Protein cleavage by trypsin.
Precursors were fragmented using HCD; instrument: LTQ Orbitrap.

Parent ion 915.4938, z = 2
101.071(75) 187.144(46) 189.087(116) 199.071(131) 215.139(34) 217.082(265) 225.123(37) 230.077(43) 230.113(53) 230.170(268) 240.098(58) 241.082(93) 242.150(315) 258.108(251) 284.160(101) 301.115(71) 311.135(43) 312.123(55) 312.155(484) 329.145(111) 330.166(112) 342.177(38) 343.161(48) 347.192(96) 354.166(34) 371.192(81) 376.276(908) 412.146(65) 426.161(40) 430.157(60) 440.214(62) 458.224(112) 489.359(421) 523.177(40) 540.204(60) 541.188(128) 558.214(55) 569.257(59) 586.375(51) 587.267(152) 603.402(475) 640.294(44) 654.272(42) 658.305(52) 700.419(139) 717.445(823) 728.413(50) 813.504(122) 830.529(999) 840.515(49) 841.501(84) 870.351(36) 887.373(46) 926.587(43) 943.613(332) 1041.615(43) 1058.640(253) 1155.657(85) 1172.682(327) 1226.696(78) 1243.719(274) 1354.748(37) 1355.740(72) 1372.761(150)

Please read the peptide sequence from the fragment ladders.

Precursor m/z 915.4938, charge 2+, neutral mass 1828.973 Da.

y-ion ladder, read starting at the C-terminus, from H2O plus a proton (19.018):
y1 376.276: +357.258 = K(+229.16)
y2 489.359: +113.083 = L/I
y3 603.402: +114.043 = N
y4 717.445: +114.043 = N
y5 830.529: +113.084 = L/I
y6 943.613: +113.084 = L/I
y7 1058.640: +115.027 = D
y8 1172.682: +114.042 = N
y9 1243.719: +71.037 = A
y10 1372.761: +129.042 = E
Delta mass, final y ion to intact peptide (MH+): 457.22 = unidentified residues

b series from the N-terminal end, starting value H+ (1.007):
b2 217.082: +216.075 = a gap consistent with D + T, or E + S
b3 330.166: +113.084 = L/I
b4 458.224: +128.058 = Q
b5 587.267: +129.043 = E
b6 658.305: +71.038 = A
b8 887.373: +229.068 = a gap consistent with D + N

Sequence with mass gaps: [216.075 Da]LQEANDLLNNLK[TMT6plex]. Each L may be isoleucine.

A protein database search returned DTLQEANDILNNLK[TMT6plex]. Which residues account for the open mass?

- DT: calculated 216.075, observed 216.075
The whole peptide comes to 1828.973 Da, against 1828.973 measured.

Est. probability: 99%
Fragment matches:
  101.071 immonium Q
  187.144 int(TL-28)
  189.087 a2
  199.071 b2-18
  215.139 int(TL)
  217.082 b2
  230.077 int(ND)
  230.113 int(QE-28)
  230.170 tag ion
  240.098 int(QE-18)
  242.150 int(LQ)
  258.108 int(QE)
  301.115 int(AND)
  311.135 int(QEA-18)
  312.155 b3-18
  329.145 int(QEA)
  330.166 b3
  342.177 int(LNN)
  343.161 int(NDI)
  371.192 int(LQE)
  376.276 y1
  430.157 int(EAND)
  440.214 b4-18
  458.224 b4
  489.359 y2
  569.257 b5-18
  586.375 y3-17
  587.267 b5
  603.402 y3
  640.294 b6-18
  658.305 b6
  700.419 y4-17
  717.445 y4
  813.504 y5-17
  830.529 y5
  870.351 b8-17
  887.373 b8
  926.587 y6-17
  943.613 y6
  1041.615 y7-17
  1058.640 y7
  1155.657 y8-17
  1172.682 y8
  1226.696 y9-17
  1243.719 y9
  1354.748 y10-18
  1355.740 y10-17
  1372.761 y10